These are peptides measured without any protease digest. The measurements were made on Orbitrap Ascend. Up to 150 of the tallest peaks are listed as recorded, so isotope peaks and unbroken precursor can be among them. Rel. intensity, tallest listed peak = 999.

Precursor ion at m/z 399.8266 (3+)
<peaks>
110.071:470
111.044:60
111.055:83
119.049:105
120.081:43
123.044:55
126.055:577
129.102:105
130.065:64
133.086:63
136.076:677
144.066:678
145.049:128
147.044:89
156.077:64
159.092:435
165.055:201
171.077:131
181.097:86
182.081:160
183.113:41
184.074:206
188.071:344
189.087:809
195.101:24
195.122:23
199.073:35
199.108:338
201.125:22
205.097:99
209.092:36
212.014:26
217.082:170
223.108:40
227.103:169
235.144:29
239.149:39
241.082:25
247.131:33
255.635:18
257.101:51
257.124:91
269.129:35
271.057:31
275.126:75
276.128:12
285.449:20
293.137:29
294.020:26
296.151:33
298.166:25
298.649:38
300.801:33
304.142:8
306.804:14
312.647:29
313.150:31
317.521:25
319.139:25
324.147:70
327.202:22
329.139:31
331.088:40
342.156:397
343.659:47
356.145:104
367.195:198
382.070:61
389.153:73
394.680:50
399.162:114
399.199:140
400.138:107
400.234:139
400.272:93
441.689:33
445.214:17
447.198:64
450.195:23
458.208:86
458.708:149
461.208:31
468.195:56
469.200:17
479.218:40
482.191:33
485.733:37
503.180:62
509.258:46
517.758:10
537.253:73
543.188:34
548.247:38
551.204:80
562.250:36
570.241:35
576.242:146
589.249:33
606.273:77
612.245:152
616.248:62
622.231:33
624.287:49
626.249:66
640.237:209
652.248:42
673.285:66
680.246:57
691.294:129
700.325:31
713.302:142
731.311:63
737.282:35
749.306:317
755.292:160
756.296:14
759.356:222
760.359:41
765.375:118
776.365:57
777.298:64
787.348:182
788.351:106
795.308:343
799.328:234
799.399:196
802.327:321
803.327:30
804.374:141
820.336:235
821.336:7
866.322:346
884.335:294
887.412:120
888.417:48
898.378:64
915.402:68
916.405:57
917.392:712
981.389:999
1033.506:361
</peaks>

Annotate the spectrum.
y1 +W (205.097), y2 +H (342.156), y3 +H (479.218), y4 +M[+15.9949] (626.249), y5 +E (755.292), y6 +E (884.335), y7 +P (981.389), b2 +DT (217.082), y2-H2O (324.147), y3-H2O (461.208), y4-CH4SO (562.250), y5-CH4SO (691.294), y5-H2O (737.282), y6-CH4SO (820.336), y6-H2O (866.322), y7-CH4SO (917.392), y7-H2O 2+ (482.191), b2-H2O (199.073), a2 (189.087), internal-PEE (356.145), internal-PEEM[+15.9949] (503.180), internal-EEM[+15.9949]H (543.188), internal-EM[+15.9949]HH (551.204), internal-PEEM[+15.9949]H (640.237), internal-PEEM[+15.9949]HH (777.298), Imm-H (110.071), Imm-W (159.092), y5 13C (756.296), y6-CH4SO 13C (821.336)

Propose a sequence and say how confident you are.
DTPEEM[+15.9949]HHW (99%)

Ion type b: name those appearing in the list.
b2.

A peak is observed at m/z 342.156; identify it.
m/z 342.156 corresponds to y2, i.e. the last 2 residues (HW), charge 1+.

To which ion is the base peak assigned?
Ion: y7. m/z: 981.389. Corresponds to the last 7 residues (PEEMHHW), charge 1+.